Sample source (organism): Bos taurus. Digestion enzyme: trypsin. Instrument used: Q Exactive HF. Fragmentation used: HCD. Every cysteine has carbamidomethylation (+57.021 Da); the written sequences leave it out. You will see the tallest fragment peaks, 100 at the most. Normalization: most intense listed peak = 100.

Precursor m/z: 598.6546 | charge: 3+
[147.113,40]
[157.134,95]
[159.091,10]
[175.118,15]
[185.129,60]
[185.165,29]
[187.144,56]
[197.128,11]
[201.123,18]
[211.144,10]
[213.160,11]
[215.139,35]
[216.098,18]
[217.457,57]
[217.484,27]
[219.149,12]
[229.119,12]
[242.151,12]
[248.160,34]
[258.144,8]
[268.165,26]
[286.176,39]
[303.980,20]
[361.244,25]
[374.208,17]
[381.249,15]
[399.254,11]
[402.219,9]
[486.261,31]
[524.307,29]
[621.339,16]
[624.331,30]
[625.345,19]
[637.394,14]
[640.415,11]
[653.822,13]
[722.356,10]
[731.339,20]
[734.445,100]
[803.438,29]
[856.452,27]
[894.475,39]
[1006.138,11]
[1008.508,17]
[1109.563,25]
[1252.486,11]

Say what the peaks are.
ion	m/z
y1	147.11
a2	157.13
b2	185.13
internal-IT-CO	187.14
internal-IT-H2O	197.13
internal-PL	211.14
internal-IT	215.14
internal-SQ	216.10
y2	248.16
b3-H2O	268.17
b3	286.18
y3	361.24
internal-PLY	374.21
b4-H2O	381.25
y4	524.31
y5	637.39
y11-H2O²⁺	653.82
y6	734.45
y7	894.48
y8	1008.51
y9	1109.56

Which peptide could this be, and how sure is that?
AITIASQTNCPLYITK
Probability: 99%
Other contenders: none close

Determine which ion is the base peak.
The ion y6 accounts for m/z 734.445: the last 6 residues (PLYITK), charge 1+.

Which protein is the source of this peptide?
DPYSL3 protein (DPYSL3, A7MBI5), residues 353 to 368.

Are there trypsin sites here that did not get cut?
Zero.

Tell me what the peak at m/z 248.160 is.
m/z 248.160: y2, the last 2 residues (TK), charge 1+.